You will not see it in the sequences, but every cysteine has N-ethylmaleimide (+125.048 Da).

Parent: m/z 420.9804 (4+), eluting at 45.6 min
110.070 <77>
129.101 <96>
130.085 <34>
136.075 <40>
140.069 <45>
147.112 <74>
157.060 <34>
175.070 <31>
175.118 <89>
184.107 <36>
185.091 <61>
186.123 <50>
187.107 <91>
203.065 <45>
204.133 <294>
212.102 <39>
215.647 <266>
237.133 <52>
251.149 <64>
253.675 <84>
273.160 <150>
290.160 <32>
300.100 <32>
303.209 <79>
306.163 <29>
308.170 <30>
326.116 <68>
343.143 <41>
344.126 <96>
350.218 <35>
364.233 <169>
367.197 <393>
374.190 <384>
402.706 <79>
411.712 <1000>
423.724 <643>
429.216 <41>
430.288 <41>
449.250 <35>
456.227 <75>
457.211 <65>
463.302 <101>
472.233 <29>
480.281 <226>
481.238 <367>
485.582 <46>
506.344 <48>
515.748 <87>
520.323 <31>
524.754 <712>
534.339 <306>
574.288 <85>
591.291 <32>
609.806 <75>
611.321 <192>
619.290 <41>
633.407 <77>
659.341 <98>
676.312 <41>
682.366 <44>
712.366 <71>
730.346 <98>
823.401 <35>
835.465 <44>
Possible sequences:
1. LLHVAVSDVSDDVRR (secure)
Mods: none; Calculated mass: 1679.8955 Da; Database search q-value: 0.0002
Identified fragments:
| m/z | ion |
|---|---|
| 110.070 | imm(H) |
| 175.070 | internal SD-CO |
| 175.118 | y1 |
| 187.107 | internal VS |
| 203.065 | internal SD |
| 215.647 | y3²⁺ |
| 237.133 | internal HV |
| 251.149 | internal LH |
| 273.160 | y4²⁺ |
| 308.170 | internal HVA |
| 350.218 | internal LHV |
| 364.233 | b3 |
| 374.190 | y6²⁺ |
| 423.724 | y7²⁺ |
| 430.288 | y3 |
| 463.302 | b4 |
| 472.233 | y8-H2O²⁺ |
| 481.238 | y8²⁺ |
| 485.582 | y13³⁺ |
| 506.344 | a5 |
| 515.748 | y9-H2O²⁺ |
| 524.754 | y9²⁺ |
| 534.339 | b5 |
| 574.288 | y10²⁺ |
| 609.806 | y11²⁺ |
| 633.407 | b6 |
| 659.341 | y12²⁺ |
| 730.346 | y6-NH3 |
| 835.465 | b8 |

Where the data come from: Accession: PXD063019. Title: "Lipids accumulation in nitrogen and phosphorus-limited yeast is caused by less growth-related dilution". Species listed for the study: Yarrowia lipolytica and Rhodotorula toruloides. The digesting enzyme was trypsin. The experiment used HCD for fragmentation.